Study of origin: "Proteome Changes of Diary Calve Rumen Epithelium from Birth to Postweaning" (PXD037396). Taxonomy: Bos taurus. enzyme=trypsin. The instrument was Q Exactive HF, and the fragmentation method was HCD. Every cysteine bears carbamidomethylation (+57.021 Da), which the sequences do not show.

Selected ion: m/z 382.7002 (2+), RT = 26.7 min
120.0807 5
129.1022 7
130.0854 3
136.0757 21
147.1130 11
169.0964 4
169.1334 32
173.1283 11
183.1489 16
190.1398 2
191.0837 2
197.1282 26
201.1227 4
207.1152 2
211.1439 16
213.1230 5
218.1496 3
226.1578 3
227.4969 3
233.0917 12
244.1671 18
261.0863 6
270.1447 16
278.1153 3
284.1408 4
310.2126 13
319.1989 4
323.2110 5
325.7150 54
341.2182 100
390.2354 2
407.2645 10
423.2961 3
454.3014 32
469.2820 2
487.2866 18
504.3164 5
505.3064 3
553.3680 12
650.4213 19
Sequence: YNPATAK (90%)
Modifications: none
Share of listed intensity explained: 16%
Bonds covered: 5 of 6
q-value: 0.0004
Specificity: one end was not made by the enzyme
Order not fixed by the main ion series: Y1-N2
Fragment assignments: 147.1130 is y1; 218.1496 is y2; 319.1989 is y3; 390.2354 is y4; 487.2866 is y5; 278.1153 is b2; 129.1022 is y1-H2O; 130.0854 is y1-NH3; 201.1227 is y2-NH3; 469.2820 is y5-H2O; 261.0863 is b2-NH3; 136.0757 is imm(Y)